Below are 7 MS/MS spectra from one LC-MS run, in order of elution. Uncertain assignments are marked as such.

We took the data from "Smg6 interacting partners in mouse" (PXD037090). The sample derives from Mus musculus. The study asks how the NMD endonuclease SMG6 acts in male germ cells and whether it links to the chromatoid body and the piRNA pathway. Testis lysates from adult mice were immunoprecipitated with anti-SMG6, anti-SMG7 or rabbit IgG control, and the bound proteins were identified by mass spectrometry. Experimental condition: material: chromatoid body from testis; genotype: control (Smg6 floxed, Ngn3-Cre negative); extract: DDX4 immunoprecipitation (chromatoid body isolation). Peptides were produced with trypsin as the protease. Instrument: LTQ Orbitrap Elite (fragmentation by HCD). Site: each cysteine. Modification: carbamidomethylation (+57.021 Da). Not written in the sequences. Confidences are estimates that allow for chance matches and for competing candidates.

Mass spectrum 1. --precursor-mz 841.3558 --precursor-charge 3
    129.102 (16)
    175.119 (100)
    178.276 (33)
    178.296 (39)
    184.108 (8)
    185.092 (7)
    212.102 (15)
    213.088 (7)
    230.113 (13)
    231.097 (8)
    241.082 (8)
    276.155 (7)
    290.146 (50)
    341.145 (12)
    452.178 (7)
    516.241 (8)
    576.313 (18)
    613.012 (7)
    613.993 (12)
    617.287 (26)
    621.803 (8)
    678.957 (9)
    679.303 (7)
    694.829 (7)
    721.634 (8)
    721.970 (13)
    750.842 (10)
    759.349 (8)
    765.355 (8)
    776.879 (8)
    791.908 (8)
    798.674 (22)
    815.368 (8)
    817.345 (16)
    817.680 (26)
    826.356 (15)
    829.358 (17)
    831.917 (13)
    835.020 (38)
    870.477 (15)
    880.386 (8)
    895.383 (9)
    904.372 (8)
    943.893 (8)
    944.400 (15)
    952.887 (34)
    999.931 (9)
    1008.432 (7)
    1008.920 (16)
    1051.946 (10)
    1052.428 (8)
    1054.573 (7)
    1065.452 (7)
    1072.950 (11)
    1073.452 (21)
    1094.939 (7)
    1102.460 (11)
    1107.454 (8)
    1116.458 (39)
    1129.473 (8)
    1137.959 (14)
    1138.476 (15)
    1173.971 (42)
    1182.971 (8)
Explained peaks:
| m/z | ion |
|---|---|
| 175.12 | y1 |
| 212.10 | b3-H2O |
| 213.09 | int(TE-H2O) |
| 230.11 | b3 |
| 231.10 | int(TE) |
| 290.15 | y2 |
| 341.15 | b4-H2O |
| 516.24 | y4 |
| 617.29 | y5 |
| 621.80 | y10-NH3^2 |
| 694.83 | y11^2 |
| 750.84 | y12-NH3^2 |
| 759.35 | y12^2 |
| 815.37 | y13-NH3^2 |
| 817.35 | y20^3 |
| 817.68 | y20^3 iso1 |
| 835.02 | prec-H2O^3 |
| 895.38 | b15^2 |
| 943.89 | b16-H2O^2 |
| 944.40 | y15-NH3^2 |
| 952.89 | b16^2 |
| 1008.43 | y16-H2O^2 |
| 1008.92 | y16-NH3^2 |
| 1051.95 | b18^2 |
| 1072.95 | y17-H2O^2 |
| 1073.45 | y17-NH3^2 |
| 1107.45 | b19-H2O^2 |
| 1116.46 | b19^2 |
| 1137.96 | y18-NH3^2 |
| 1173.97 | b20^2 |
Peptide: AGTEEEEEEEEQSRRDTPEDR via the M+1 peak 0.90

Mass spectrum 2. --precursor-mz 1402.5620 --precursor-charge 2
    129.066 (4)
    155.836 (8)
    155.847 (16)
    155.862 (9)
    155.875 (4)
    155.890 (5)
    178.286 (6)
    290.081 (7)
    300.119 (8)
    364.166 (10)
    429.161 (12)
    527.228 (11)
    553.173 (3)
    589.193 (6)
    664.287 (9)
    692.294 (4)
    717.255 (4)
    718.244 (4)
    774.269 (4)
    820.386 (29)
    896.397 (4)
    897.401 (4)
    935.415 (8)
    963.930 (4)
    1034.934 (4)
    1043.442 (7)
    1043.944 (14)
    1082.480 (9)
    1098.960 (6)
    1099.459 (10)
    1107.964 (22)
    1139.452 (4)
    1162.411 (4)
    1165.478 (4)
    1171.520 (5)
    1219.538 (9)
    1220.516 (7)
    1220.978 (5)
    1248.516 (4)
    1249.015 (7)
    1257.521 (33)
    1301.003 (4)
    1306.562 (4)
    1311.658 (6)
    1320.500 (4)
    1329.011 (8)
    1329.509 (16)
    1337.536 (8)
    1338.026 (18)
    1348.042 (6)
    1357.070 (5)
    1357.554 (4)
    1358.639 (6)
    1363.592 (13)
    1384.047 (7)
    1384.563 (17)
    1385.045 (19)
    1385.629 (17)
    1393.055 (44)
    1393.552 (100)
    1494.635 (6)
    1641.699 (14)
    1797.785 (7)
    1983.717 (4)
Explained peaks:
| m/z | ion |
|---|---|
| 129.07 | int(GA) |
| 290.08 | b2 |
| 300.12 | int(PSD) |
| 364.17 | y3 |
| 429.16 | int(PSDE) |
| 527.23 | y4 |
| 589.19 | b5 |
| 664.29 | y5 |
| 820.39 | y6 |
| 935.42 | y7 |
| 1034.93 | y18-NH3^2 |
| 1043.44 | y18^2 |
| 1043.94 | y18^2 iso1 |
| 1082.48 | y8 |
| 1098.96 | y19-H2O^2 |
| 1099.46 | y19-NH3^2 |
| 1107.96 | y19^2 |
| 1162.41 | b11 |
| 1165.48 | y20^2 |
| 1219.54 | y9 |
| 1248.52 | y22-H2O^2 |
| 1249.02 | y22-NH3^2 |
| 1257.52 | y22^2 |
| 1306.56 | y10 |
| 1320.50 | b23-NH3^2 |
| 1329.01 | b23^2 |
| 1329.51 | b23^2 iso1 |
| 1337.54 | y23^2 |
| 1363.59 | y11 |
| 1393.06 | prec-H2O^2 |
| 1393.55 | prec-NH3^2 |
| 1494.64 | y12 |
| 1641.70 | y13 |
| 1797.79 | y15 |
| 1983.72 | b18 |
Peptide: ECPSDECGAGVFMGSHFDRHYCGK via the M+1 peak 0.99

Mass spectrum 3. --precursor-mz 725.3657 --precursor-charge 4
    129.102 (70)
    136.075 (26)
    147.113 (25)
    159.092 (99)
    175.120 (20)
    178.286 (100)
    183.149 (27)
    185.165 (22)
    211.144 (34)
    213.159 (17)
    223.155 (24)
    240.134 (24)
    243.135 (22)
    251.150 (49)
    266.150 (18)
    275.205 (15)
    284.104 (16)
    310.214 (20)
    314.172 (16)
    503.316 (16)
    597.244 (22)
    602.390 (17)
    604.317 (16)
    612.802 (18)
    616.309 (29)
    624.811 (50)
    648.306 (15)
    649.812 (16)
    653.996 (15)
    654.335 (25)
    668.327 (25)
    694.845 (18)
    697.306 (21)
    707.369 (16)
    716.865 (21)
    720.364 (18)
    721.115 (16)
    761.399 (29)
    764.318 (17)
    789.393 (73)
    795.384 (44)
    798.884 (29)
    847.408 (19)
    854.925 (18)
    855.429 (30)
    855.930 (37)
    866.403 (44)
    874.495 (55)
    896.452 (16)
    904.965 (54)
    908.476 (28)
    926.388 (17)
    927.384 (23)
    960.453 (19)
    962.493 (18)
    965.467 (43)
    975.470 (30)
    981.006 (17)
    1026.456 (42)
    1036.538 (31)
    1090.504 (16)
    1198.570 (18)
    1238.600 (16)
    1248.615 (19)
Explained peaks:
| m/z | ion |
|---|---|
| 129.10 | y1-H2O |
| 147.11 | y1 |
| 159.09 | Imm-W |
| 275.21 | y2 |
| 503.32 | y4 |
| 602.39 | y5 |
| 761.40 | a7 |
| 789.39 | b7 |
| 896.45 | y17-NH3^2 |
| 904.97 | y17^2 |
| 975.47 | b8 |
| 1026.46 | b19-NH3^2 |
| 1090.50 | b20-NH3^2 |
| 1238.60 | b23-H2O^2 |
Peptide: MRGETTLWNPGCDHAGIATQVVVEKK via the M+1 peak 0.60; or MRGETTLWN[Deamidated]PGCDHAGIATQVVVEKK 0.25
Deamidation and a 13C precursor both add about 1 Da.

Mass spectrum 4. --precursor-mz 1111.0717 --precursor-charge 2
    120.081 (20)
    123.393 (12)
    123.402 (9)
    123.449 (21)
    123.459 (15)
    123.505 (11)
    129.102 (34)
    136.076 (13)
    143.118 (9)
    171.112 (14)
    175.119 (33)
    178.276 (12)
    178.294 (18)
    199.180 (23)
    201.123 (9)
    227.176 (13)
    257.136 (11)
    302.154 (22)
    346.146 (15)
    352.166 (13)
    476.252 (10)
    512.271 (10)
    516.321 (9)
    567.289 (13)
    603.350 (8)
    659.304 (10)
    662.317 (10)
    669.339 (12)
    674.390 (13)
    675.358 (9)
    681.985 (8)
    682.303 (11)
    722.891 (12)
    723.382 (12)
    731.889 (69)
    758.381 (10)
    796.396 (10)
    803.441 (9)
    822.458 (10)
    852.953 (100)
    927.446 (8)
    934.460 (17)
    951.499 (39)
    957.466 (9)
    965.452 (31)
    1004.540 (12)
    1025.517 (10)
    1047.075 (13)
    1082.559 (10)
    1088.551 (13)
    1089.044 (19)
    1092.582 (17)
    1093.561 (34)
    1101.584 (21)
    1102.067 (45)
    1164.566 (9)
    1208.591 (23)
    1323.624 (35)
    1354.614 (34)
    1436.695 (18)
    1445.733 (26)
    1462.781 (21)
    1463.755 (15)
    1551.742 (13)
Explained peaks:
| m/z | ion |
|---|---|
| 136.08 | Imm-Y |
| 143.12 | a2 |
| 171.11 | b2 |
| 175.12 | y1 |
| 201.12 | int(TV) |
| 302.15 | b3 |
| 346.15 | int(MVD) |
| 512.27 | int(PTVVD) |
| 567.29 | y5 |
| 722.89 | y13-H2O^2 |
| 723.38 | y6 |
| 731.89 | y13^2 |
| 758.38 | b7 |
| 796.40 | y14^2 |
| 822.46 | y7 |
| 852.95 | y15^2 |
| 934.46 | y8-NH3 |
| 951.50 | y8 |
| 1025.52 | y18^2 |
| 1101.58 | prec-H2O^2 |
| 1102.07 | prec-NH3^2 |
| 1445.73 | y13-NH3 |
| 1462.78 | y13 |
Peptide: AVMVDLEPTVVDEVRAGTYR via the M+1 peak 0.99

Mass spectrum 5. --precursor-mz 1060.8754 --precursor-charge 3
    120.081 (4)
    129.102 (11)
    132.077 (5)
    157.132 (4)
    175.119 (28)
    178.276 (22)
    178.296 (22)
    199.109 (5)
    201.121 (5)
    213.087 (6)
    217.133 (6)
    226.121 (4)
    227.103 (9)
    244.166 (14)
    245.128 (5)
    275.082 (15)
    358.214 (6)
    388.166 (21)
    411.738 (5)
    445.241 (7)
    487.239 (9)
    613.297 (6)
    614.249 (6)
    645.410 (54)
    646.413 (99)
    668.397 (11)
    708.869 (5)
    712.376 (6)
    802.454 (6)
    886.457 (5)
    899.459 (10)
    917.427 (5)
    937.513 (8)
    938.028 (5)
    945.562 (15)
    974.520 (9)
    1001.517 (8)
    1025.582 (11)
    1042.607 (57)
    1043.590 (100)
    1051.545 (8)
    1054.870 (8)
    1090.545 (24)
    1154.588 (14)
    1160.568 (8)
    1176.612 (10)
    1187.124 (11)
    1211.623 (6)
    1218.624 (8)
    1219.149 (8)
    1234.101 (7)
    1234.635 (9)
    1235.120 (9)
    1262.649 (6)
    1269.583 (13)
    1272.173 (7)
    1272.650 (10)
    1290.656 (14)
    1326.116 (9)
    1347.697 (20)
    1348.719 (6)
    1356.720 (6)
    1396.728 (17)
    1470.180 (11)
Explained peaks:
| m/z | ion |
|---|---|
| 129.10 | y1-H2O |
| 275.08 | b2 |
| 388.17 | b3 |
| 487.24 | b4 |
| 708.87 | y12-NH3^2 |
| 1054.87 | prec-NH3^3 |
| 1176.61 | y19^2 |
| 1234.10 | y20^2 |
| 1290.66 | y21^2 |
| 1396.73 | y23^2 |
Peptide: NCIVLIDSTPYRQWYESHYALPLGRK via the M+1 peak 0.60; or ETSENALKKPVADCVISIPSFFTDAERR 0.15; or other 0.25
More than one peptide fits the precursor and some of the fragments.

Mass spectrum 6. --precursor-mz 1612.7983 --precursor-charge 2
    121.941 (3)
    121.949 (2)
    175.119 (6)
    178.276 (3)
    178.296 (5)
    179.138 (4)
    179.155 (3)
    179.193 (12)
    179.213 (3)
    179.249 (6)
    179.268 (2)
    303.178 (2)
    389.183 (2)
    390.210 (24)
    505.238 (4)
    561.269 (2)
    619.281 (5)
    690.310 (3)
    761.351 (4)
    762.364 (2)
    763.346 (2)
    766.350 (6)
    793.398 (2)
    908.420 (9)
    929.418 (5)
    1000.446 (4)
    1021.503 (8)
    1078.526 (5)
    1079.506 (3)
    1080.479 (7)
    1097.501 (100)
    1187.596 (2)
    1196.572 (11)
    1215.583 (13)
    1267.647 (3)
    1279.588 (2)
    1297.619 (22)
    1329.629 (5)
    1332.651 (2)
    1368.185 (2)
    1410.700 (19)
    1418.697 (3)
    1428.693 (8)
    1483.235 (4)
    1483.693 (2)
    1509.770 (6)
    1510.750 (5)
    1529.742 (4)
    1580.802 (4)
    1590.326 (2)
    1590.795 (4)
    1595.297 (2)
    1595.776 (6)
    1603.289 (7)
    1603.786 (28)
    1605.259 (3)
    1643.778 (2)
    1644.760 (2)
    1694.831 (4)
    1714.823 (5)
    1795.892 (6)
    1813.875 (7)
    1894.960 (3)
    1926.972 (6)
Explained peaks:
| m/z | ion |
|---|---|
| 175.12 | y1 |
| 303.18 | y2 |
| 389.18 | b3 |
| 390.21 | y3 |
| 505.24 | y4 |
| 561.27 | b5 |
| 619.28 | y5 |
| 690.31 | b6 |
| 761.35 | b7 |
| 766.35 | y6 |
| 908.42 | b8 |
| 929.42 | y7 |
| 1000.45 | y8 |
| 1021.50 | b9 |
| 1078.53 | b10 |
| 1080.48 | y9-NH3 |
| 1097.50 | y9 |
| 1187.60 | a11 |
| 1196.57 | y10 |
| 1215.58 | b11 |
| 1267.65 | y23^2 |
| 1297.62 | y11 |
| 1329.63 | b12 |
| 1410.70 | y12 |
| 1428.69 | b13 |
| 1509.77 | y13 |
| 1529.74 | b14 |
| 1580.80 | y14 |
| 1603.29 | prec-H2O^2 |
| 1603.79 | prec-NH3^2 |
| 1643.78 | b15 |
| 1694.83 | y15 |
| 1714.82 | b16 |
| 1795.89 | y16 |
| 1813.88 | b17 |
| 1894.96 | y17 |
| 1926.97 | b18 |
Peptide: MKETAEAFLGHNVTNAVITVPAYFNDSQR via the M+1 peak 0.99

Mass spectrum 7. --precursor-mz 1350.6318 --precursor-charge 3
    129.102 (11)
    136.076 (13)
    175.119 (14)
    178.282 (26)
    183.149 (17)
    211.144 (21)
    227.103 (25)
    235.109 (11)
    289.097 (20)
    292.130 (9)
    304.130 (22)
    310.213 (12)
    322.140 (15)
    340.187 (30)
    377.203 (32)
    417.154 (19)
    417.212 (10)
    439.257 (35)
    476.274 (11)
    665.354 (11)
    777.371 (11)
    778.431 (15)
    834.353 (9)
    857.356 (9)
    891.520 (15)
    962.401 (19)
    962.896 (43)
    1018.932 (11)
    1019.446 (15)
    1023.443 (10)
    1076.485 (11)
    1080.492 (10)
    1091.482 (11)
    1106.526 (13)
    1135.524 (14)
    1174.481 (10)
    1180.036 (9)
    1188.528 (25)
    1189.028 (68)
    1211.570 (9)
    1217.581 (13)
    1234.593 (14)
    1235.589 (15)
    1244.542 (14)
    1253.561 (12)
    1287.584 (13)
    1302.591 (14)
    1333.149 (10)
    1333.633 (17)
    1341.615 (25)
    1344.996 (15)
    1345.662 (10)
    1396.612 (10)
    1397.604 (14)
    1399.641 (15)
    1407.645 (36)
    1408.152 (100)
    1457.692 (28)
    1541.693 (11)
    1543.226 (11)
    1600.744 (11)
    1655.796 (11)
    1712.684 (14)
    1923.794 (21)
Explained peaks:
| m/z | ion |
|---|---|
| 129.10 | y1-H2O |
| 136.08 | Imm-Y |
| 235.11 | b2 |
| 304.13 | b3-H2O |
| 310.21 | int(IVP) |
| 322.14 | b3 |
| 340.19 | int(PEI) |
| 377.20 | y3 |
| 417.15 | int(CQQ) |
| 417.21 | b4-H2O |
| 439.26 | int(PIVE) |
| 476.27 | y4 |
| 665.35 | int(PIVEPE) |
| 834.35 | b7-NH3 |
| 962.40 | y16^2 |
| 962.90 | y16^2 iso1 |
| 1018.93 | y17^2 |
| 1135.52 | b10 |
| 1174.48 | y9 |
| 1180.04 | y20-NH3^2 |
| 1188.53 | y20^2 |
| 1189.03 | y20^2 iso1 |
| 1217.58 | b11-NH3 |
| 1234.59 | b11 |
| 1235.59 | b11 iso1 |
| 1244.54 | y21-NH3^2 |
| 1287.58 | y10 |
| 1302.59 | y22^2 |
| 1407.65 | y24^2 |
| 1408.15 | y24^2 iso1 |
| 1655.80 | b15-NH3 |
| 1923.79 | y16 |
Peptide: YASICQQNGIVPIVEPEILPDGDHDLSCCQYVTEK via the M+2 peak 0.90